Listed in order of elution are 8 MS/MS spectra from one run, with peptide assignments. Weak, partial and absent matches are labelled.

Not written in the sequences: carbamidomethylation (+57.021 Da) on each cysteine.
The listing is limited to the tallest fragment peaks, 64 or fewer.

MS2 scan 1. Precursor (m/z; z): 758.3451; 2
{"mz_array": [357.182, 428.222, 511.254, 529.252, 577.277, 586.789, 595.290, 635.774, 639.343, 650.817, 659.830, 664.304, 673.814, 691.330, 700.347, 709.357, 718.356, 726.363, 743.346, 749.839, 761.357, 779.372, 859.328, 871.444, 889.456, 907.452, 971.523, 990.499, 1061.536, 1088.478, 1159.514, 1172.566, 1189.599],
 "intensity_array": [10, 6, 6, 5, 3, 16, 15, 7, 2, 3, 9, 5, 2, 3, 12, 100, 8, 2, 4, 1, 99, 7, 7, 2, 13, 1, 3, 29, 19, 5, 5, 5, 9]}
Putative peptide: VEQATKPS(ph)FESGR
Certainty: 75%
Alternative assignments: VEQATKPSFES(ph)GR, probability 20%
The site of the modification is ambiguous.
Peak assignments (best match): {"parent-H3PO4^2+": 709.357, "y7-H3PO4": 761.357, "y9-H3PO4": 990.499, "y10-H3PO4": 1061.536, "y5": 595.290, "y8-H3PO4": 889.456, "b3": 357.182, "y11-H3PO4": 1189.599, "y12-H3PO4^2+": 659.830, "y7": 859.328, "y11-NH3^2+": 635.774, "b4": 428.222, "b5-H2O": 511.254, "y10": 1159.514, "y6-H3PO4": 664.304, "y9": 1088.478, "b5": 529.252, "y5-H2O": 577.277, "b6-H2O": 639.343, "parent-NH3^2+": 749.839}

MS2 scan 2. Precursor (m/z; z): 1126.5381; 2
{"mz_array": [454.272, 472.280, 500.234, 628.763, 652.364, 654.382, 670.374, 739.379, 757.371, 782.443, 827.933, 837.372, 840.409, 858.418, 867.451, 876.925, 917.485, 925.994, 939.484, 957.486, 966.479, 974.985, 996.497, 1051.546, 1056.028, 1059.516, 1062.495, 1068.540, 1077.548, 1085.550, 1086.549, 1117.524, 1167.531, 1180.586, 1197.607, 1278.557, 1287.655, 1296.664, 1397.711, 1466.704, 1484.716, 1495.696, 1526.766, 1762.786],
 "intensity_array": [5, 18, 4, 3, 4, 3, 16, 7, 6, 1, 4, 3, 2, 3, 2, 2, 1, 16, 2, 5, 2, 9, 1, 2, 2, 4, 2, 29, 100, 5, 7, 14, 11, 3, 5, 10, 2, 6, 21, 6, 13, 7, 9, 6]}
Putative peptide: SSEPVKETVQTTQS(ph)PTPVEK
Certainty: 98%
Molecular formula: C92H155N24O39P
Peak assignments: {"parent-H3PO4^2+": 1077.548, "y4": 472.280, "y6": 670.374, "y17-H3PO4^2+": 925.994, "parent-H2O^2+": 1117.524, "b14-H3PO4": 1484.716, "y10": 1167.531, "y11-NH3": 1278.557, "y14-H3PO4": 1526.766, "y17^2+": 974.985, "y13": 1495.696, "b16-H2O": 1762.786, "b7": 757.371, "y12-H3PO4": 1296.664, "y11-H3PO4": 1197.607, "b9": 957.486, "b10": 1085.550, "y4-H2O": 454.272, "y15-H3PO4^2+": 827.933, "y6-H2O": 652.364, "b5": 500.234, "b8": 858.418, "int(PVKETV)": 654.382, "y7": 837.372, "b9-H2O": 939.484, "b12": 1287.655, "y8-H3PO4": 867.451, "y15^2+": 876.925, "y17-NH3^2+": 966.479, "b8-H2O": 840.409}

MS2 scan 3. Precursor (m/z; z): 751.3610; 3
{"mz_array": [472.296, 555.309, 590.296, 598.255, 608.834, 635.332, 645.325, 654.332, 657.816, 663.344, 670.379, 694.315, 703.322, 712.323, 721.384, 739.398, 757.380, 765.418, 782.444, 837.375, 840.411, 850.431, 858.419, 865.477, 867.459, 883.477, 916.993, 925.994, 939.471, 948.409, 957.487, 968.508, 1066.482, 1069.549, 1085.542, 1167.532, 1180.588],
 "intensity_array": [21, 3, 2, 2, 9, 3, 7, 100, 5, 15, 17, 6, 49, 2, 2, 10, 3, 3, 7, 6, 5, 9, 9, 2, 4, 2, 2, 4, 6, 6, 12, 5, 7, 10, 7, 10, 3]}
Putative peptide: SSEPVKETVQTTQS(ph)PTPVEK
Certainty: 85%
Molecular formula: C92H155N24O39P
Peak assignments: {"y6": 670.379, "b9": 957.487, "y7-H3PO4": 739.398, "y10-H3PO4": 1069.549, "y10": 1167.532, "b8": 858.419, "b10": 1085.542, "y9": 1066.482, "y8-NH3": 948.409, "y7": 837.375, "b9-H2O": 939.471, "y9-H3PO4": 968.508, "b8-H2O": 840.411, "y8-H3PO4": 867.459, "y17-H3PO4^2+": 925.994, "b7": 757.380, "y5-H2O": 555.309}

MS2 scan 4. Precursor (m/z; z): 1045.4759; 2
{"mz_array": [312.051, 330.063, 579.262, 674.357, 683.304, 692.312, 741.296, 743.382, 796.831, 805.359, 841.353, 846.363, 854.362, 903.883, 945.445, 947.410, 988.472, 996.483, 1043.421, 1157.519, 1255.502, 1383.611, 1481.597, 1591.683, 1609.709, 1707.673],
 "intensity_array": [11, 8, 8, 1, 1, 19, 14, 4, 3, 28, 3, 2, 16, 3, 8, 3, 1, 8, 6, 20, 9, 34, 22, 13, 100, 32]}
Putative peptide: ALVVPEPEPDSDS(ph)NQERK
Certainty: 85%
Molecular formula: C84H137N24O36P
Peak assignments: {"y14-H3PO4": 1609.709, "y12-H3PO4": 1383.611, "y14": 1707.673, "y14-H3PO4^2+": 805.359, "y12": 1481.597, "y10-H3PO4": 1157.519, "y12-H3PO4^2+": 692.312, "y14^2+": 854.362, "y12^2+": 741.296, "y10": 1255.502, "y8-H3PO4": 945.445, "y10-H3PO4^2+": 579.262, "parent-H3PO4^2+": 996.483, "y8": 1043.421, "y6-H3PO4": 743.382, "y6": 841.353, "y15^2+": 903.883, "y5": 674.357}

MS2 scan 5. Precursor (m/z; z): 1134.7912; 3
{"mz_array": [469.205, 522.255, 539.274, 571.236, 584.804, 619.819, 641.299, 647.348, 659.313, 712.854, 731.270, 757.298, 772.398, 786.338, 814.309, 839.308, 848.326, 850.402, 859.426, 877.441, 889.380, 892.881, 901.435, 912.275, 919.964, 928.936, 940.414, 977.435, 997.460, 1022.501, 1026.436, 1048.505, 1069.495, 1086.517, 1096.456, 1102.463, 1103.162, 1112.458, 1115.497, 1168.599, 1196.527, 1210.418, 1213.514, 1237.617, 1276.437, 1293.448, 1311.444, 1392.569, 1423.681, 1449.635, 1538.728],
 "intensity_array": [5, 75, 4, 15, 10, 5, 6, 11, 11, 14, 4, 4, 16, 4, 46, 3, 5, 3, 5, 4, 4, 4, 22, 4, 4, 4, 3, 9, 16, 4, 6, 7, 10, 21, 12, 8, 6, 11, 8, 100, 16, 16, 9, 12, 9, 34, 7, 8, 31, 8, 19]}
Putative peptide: CDDSPRT(ph)PSNTPSAEADWS(ph)PGLELHPDYK
Certainty: 55%
Alternative assignments: CDDS(ph)PRTPSNTPSAEADWS(ph)PGLELHPDYK, probability 30%
The site of the modification is ambiguous.
Peak assignments (best match): {"y10": 1168.599, "y4": 522.255, "b7-H3PO4": 814.309, "b11-H2O": 1293.448, "y12-H3PO4": 1423.681, "y7": 901.435, "y13-H3PO4": 1538.728, "y18-H3PO4^2+": 997.460, "b10": 1210.418, "y6": 772.398, "int(PSAEAD)": 571.236, "y11-H3PO4": 1237.617, "int(PGLELH)": 647.348, "y5": 659.313, "b10-H3PO4": 1112.458, "y10^2+": 584.804, "b11": 1311.444, "y5-H2O": 641.299, "b15^2+": 848.326, "b7": 912.275, "b6": 731.270, "b15-H2O^2+": 839.308}

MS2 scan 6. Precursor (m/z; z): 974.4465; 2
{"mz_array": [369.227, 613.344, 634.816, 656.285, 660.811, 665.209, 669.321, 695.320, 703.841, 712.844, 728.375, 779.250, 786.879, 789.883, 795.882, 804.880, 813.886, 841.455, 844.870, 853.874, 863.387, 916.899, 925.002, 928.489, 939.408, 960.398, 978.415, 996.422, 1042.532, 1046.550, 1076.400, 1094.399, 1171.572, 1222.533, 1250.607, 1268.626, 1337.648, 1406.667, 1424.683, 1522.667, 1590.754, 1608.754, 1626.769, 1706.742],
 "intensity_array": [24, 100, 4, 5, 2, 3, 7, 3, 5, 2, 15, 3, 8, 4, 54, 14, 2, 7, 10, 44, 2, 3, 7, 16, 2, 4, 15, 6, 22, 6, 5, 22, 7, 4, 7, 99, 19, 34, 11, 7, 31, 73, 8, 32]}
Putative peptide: LQPSSS(ph)PENSLDPFPPR
Certainty: 99%
Molecular formula: C82H127N22O31P
Peak assignments: {"y5": 613.344, "y11": 1268.626, "y15-H3PO4": 1608.754, "y15^2+": 853.874, "y15": 1706.742, "y3": 369.227, "y9": 1042.532, "y12-H3PO4": 1337.648, "y8": 928.489, "y6": 728.375, "y15-H3PO4^2+": 804.880, "y13-H3PO4": 1424.683, "y15-H2O^2+": 844.870, "y7": 841.455, "y11-H2O": 1250.607, "y13": 1522.667, "y12-H3PO4^2+": 669.321, "y10": 1171.572, "int(PENSLD)": 656.285, "y11^2+": 634.816, "y13-H3PO4^2+": 712.844}

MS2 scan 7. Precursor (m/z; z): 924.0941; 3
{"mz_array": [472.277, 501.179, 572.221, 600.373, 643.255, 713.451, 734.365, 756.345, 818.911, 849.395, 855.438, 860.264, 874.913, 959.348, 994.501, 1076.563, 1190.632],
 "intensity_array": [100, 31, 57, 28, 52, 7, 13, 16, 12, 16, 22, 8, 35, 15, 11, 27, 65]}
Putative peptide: NIDQSEFEGFS(ph)FVNSEFLKPEVK
Certainty: 45%
Alternative assignments: NIDQS(ph)EFEGFSFVNSEFLKPEVK, probability 10%; NIDQSEFEGFSFVNS(ph)EFLKPEVK, probability 5%
The site of the modification is ambiguous.
Peak assignments (best match): {"y4": 472.277, "y10": 1190.632, "y5": 600.373, "y15-H3PO4^2+": 855.438, "y6": 713.451}

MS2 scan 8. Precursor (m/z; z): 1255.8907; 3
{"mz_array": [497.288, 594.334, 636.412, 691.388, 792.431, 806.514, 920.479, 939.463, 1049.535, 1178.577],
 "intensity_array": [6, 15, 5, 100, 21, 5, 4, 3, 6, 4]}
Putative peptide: VVNPLIGLLGEYGGDS(ph)DYEEEEEEEQTPPPQPR
Certainty: 40%
Alternative assignments: VVNPLIGLLGEYGGDSDY(ph)EEEEEEEQTPPPQPR, probability 25%; VVNPLIGLLGEY(ph)GGDSDYEEEEEEEQTPPPQPR, probability 20%
The site of the modification is ambiguous.
Peak assignments (best match): {"y6": 691.388, "y7": 792.431, "y5": 594.334, "y9": 1049.535, "y4": 497.288, "b8": 806.514, "b6": 636.412, "y10": 1178.577, "y8": 920.479}

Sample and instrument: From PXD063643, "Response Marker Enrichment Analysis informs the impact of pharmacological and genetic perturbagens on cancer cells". organism=Homo sapiens. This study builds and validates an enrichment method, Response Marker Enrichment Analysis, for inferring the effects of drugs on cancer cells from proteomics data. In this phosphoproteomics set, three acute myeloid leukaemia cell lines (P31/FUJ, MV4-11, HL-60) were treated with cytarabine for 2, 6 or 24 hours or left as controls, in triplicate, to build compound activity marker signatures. The proteins underwent trypsin digestion. The peptides were measured on Q Exactive.